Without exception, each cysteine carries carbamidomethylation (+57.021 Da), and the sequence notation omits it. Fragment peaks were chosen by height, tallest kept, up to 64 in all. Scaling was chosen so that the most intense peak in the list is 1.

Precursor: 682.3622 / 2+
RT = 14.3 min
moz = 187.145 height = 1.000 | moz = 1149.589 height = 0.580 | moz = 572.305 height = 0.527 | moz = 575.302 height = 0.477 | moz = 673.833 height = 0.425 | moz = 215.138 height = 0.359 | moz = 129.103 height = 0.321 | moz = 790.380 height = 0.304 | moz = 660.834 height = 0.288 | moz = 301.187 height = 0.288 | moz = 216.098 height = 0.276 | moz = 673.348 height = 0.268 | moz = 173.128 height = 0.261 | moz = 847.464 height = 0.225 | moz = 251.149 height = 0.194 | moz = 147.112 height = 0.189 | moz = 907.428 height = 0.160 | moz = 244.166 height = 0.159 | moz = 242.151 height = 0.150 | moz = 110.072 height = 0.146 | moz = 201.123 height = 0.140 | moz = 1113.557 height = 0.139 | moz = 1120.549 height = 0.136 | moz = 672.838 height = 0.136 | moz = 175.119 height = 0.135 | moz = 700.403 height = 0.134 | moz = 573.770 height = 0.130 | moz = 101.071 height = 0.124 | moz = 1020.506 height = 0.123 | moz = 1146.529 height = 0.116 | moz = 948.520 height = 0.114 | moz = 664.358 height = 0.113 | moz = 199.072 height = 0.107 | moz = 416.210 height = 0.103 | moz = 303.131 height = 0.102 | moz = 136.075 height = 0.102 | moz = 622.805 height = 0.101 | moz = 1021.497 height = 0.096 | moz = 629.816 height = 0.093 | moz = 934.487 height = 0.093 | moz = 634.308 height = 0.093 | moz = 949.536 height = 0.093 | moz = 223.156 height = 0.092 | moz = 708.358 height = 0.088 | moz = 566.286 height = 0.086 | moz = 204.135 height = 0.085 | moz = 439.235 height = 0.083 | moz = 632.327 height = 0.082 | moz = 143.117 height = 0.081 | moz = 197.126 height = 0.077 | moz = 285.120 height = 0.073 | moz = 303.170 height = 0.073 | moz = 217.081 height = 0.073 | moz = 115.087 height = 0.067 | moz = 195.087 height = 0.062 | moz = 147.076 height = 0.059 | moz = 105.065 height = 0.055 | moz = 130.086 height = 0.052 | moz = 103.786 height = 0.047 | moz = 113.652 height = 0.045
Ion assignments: 147.112: y1+ +K | 204.135: y2+ +G | 301.187: y3+ +P | 572.305: y6+ +PSS | 700.403: y7+ +K | 847.464: y8+ +F | 948.520: y9+ +T | 1149.589: y11+ +SN | 575.302: y11++ | 215.138: b2+ +TI | 416.210: b4+ +SN | 129.103: y1-H2O+ | 130.086: y1-NH3+ | 566.286: y11-H2O++ | 197.126: b2-H2O+ | 187.145: a2+ | 673.348: precursor-H2O++ | 173.128: int(IS-CO) | 201.123: int(IS) | 216.098: int(NT) | 285.120: int(SNT-H2O) | 303.131: int(SNT)
Interpretation: TISNTFKPSSPGK [very strong, 99%]
Modifications: none | Formula: C60H98N16O20 | Theoretical neutral mass: 1362.7143 Da | Error: -3.3 ppm | Bonds covered: 8 of 12 | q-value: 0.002 | Protein: Cilia-and flagella-associated protein 96 (CFAP96, A7E2U8) | Neutral mass: 1362.710 Da | Order not fixed by the main ion series: T1-I2, S3-N4, P8-S10

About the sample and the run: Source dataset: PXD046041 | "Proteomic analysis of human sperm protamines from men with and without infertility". The sample analysed here came from Homo sapiens. The sample: material: sperm; extract: acid-extracted protamines, gel bands of protamine 1 and 2. Proteolytic enzyme: trypsin. The instrument was Orbitrap Fusion Lumos.